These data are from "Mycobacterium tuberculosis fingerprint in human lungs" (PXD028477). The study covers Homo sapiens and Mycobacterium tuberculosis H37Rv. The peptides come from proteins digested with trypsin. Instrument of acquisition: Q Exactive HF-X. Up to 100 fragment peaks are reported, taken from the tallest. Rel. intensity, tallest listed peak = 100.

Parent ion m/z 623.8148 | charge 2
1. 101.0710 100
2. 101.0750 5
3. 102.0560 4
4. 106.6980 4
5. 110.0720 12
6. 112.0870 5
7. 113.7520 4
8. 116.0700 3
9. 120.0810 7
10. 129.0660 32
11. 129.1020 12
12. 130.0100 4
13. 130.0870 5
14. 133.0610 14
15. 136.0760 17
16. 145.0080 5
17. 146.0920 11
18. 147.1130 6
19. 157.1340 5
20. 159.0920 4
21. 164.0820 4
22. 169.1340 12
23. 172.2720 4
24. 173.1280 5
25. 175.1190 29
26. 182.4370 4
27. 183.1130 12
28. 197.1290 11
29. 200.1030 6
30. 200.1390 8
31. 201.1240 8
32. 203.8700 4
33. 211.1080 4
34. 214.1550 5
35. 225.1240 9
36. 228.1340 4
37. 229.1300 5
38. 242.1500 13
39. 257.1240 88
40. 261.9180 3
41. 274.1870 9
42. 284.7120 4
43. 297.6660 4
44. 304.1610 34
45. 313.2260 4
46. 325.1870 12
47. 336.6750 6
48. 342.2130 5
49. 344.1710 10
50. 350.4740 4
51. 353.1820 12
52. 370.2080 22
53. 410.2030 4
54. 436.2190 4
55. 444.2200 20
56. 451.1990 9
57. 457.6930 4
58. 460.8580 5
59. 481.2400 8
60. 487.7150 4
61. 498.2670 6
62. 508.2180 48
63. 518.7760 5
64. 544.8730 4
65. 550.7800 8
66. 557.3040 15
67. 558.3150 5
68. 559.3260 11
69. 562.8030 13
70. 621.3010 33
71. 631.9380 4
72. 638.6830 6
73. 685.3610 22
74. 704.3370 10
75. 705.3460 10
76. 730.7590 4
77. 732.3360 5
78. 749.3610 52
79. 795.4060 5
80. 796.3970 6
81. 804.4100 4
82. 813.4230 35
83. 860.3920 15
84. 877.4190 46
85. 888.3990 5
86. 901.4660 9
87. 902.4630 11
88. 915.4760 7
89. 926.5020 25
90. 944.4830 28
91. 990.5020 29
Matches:
- GAQLQQLGM[Oxidation]ER	99%
Share of listed intensity explained: 63%
Cleavages seen: 9 of 10
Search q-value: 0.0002
Protein: Uridylate kinase (pyrH, P9WHK5)
Protein's organism: Mycobacterium tuberculosis
Measured neutral mass: 1245.615 Da
Fragment assignments:
a2	101.0710
immonium E	102.0560
immonium R-17	112.0870
b2	129.0660
y1	175.1190
int(AQ)	200.1030
int(QL-28)	214.1550
a3	229.1300
int(QL)	242.1500
b3	257.1240
y2	304.1610
a4	342.2130
b4-17	353.1820
b4	370.2080
y4-64	444.2200
y3	451.1990
b5-17	481.2400
b5	498.2670
y4	508.2180
y9-18^2	550.7800
y5-64	557.3040
y5	621.3010
y6-64	685.3610
y6-17	732.3360
y6	749.3610
y7-64	813.4230
y7-17	860.3920
y7	877.4190
y8-64	926.5020
y8	990.5020